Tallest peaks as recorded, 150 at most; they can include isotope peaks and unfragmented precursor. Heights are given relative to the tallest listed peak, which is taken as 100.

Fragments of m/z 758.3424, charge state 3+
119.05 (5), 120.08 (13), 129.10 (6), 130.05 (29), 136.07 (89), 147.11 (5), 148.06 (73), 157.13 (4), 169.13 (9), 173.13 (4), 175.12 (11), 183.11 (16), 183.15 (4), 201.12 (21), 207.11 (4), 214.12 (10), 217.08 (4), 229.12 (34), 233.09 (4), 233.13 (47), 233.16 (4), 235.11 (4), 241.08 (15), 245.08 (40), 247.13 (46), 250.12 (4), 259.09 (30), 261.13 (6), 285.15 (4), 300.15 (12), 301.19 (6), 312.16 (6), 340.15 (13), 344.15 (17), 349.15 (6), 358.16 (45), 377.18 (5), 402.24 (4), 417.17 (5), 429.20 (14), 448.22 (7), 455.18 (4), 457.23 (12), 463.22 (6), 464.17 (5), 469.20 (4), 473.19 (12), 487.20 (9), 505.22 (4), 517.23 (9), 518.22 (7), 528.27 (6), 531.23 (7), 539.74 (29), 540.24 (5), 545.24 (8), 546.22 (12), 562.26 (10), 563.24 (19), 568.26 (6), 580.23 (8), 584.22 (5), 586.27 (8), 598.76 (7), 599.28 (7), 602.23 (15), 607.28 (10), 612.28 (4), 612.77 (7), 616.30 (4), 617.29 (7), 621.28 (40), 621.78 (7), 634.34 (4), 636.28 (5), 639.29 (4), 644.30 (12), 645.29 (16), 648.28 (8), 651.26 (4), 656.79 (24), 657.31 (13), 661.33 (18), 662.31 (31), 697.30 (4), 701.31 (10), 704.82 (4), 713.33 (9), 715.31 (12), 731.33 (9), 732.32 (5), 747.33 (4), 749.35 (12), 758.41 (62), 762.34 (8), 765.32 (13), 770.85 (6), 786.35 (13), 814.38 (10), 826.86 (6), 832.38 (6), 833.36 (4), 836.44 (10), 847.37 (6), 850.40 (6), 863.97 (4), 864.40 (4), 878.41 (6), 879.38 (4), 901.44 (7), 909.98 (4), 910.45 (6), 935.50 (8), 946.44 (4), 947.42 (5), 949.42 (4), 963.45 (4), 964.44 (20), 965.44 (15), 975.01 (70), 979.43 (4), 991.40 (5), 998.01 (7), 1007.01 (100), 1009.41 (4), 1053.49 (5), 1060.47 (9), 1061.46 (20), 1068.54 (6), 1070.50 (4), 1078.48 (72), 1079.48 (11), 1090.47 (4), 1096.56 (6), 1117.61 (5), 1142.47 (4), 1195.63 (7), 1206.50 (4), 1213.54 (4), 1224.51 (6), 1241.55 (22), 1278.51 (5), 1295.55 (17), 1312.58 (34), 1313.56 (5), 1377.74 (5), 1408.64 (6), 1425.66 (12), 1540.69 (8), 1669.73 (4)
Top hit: VNYAN[Deamidated]VSTNNYALDEVEEVE
Match confidence: very high, 98%
Mods: deamidation on N5
Monoisotopic mass: 2272.0019 Da
Precursor mass error: +1.5 ppm
Protein: Uncharacterized protein (KIW84_061780, A0A9D4W584)
Location: 125-144
Protein's organism: Pisum sativum
Precursor neutral mass: 2272.005 Da
Assigned peaks: 148.06 y1+, 247.13 y2+, 505.22 y4+, 214.12 b2+, 377.18 b3+, 448.22 b4+, 563.24 b5+, 662.31 b6+, 749.35 b7+, 850.40 b8+, 964.44 b9+, 1078.48 b10+, 1241.55 b11+, 1312.58 b12+, 1425.66 b13+, 1540.69 b14+, 1669.73 b15+, 130.05 y1-H2O+, 229.12 y2-H2O+, 358.16 y3-H2O+, 487.20 y4-H2O+, 586.27 y5-H2O+, 715.31 y6-H2O+, 545.24 b5-H2O+, 546.22 b5-NH3+, 644.30 b6-H2O+, 645.29 b6-NH3+, 731.33 b7-H2O+, 732.32 b7-NH3+, 832.38 b8-H2O+, 833.36 b8-NH3+, 947.42 b9-NH3+, 1060.47 b10-H2O+, 1061.46 b10-NH3+, 1224.51 b11-NH3+, 1295.55 b12-NH3+, 1408.64 b13-NH3+, 207.11 internal-YA-CO, 217.08 internal-DE-CO, 235.11 internal-YA, 241.08 internal-EE-H2O, 245.08 internal-DE, 259.09 internal-EE, 300.15 internal-ALD, 344.15 internal-DEV, 349.15 internal-NYA, 417.17 internal-STNN, 429.20 internal-ALDE, 457.23 internal-LDEV, 463.22 internal-YALD, 464.17 internal-NYAN[Deamidated], 473.19 internal-DEVE, 136.07 Y immonium, 965.44 b9+ isotope, 1079.48 b10+ isotope

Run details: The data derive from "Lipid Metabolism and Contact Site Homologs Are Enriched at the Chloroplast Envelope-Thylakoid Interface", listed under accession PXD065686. The sample material stems from Lathyrus oleraceus. Conditions of this sample: material: chloroplast membrane fraction; extract: sucrose gradient membrane fraction, in-gel tryptic digest. The digestion used trypsin. Measurements were performed with Orbitrap Eclipse as the instrument.